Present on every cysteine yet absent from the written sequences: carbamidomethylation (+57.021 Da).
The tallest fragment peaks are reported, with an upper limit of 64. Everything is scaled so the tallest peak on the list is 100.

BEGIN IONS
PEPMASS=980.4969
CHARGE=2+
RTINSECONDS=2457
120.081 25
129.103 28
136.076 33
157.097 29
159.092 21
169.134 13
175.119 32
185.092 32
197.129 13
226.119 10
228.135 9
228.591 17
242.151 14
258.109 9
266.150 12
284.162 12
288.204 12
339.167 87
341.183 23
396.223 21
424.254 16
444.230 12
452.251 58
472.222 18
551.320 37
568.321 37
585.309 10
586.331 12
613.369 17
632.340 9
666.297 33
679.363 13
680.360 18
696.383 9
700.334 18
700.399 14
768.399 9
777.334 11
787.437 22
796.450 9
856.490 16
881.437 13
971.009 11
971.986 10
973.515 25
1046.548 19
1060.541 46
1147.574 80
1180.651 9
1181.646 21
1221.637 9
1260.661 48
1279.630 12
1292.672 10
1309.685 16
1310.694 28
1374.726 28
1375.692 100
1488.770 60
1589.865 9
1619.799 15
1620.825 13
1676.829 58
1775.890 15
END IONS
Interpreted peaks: y1 = 175.12 | y2 = 288.20 | y5 = 613.37 | y6 = 700.40 | y7 = 787.44 | y8 = 973.52 | y9 = 1060.54 | y10 = 1147.57 | y11 = 1260.66 | y12 = 1375.69 | y13 = 1488.77 | y14 = 1619.80 | y15 = 1676.83 | y16 = 1775.89 | b2 = 185.09 | b3 = 284.16 | b4 = 341.18 | b5 = 472.22 | b6 = 585.31 | b7 = 700.33 | b3-H2O = 266.15 | a2 = 157.10 | a5 = 444.23 | p-NH3^2 = 971.99 | internal-PV-CO = 169.13 | internal-PV = 197.13 | imm W = 159.09
Potential peptides:
1. SPVGMLDLSSWSSPEVLR (confidence 99%)
Chemical formula: C86H138N22O28S
Calculated mass: 1958.9772 Da
Mass error: +1.1 ppm
Matched intensity: 51%
Bond coverage: 14 of 17
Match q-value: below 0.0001
Species: Homo sapiens
Residues the ladder does not order: S1-P2, P14-V16

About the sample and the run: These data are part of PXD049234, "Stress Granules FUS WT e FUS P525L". The sample was taken from Homo sapiens. Sample conditions: material: stress granule immunoprecipitate; genotype: FUS wild type; treatment: anti-GFP pull-down (GFP-G3BP1); stress: sodium arsenite 0.5 mM. Digestion of the proteins employed trypsin. Data were collected with HCD fragmentation on Orbitrap Exploris 480.